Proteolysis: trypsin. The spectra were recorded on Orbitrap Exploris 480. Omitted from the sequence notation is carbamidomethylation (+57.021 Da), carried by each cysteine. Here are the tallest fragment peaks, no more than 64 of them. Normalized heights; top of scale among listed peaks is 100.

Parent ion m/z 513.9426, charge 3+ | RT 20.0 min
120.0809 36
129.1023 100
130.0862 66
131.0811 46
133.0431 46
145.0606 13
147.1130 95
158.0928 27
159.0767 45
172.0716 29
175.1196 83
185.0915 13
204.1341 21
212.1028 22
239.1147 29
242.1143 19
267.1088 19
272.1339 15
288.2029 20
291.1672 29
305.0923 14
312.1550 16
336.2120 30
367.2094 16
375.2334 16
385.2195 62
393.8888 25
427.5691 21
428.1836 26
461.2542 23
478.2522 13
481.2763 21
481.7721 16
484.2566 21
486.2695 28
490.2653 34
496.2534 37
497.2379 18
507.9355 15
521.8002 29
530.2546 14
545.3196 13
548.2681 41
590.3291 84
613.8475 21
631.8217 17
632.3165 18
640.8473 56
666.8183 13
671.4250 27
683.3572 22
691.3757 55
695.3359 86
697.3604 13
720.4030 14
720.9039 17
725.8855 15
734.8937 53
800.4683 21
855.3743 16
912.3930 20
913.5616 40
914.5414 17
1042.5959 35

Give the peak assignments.
147.1130: y1 +K, 671.4250: y6, 336.2120: y6²⁺, 800.4683: y7 +E, 913.5616: y8 +L, 1042.5959: y9 +E, 521.8002: y9²⁺, 590.3291: y10²⁺ +H, 640.8473: y11²⁺ +T, 427.5691: y11³⁺, 691.3757: y12²⁺ +T, 461.2542: y12³⁺, 734.8937: y13²⁺ +S, 490.2653: y13³⁺, 159.0767: b2 +AS, 697.3604: b13²⁺, 129.1023: y1-H2O, 130.0862: y1-NH3, 725.8855: y13-H2O²⁺, 242.1143: b3-H2O, 631.8217: b12-H2O²⁺, 131.0811: a2, 507.9355: precursor-H2O³⁺

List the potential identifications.
ASTTHELEGRPTIK, 0.99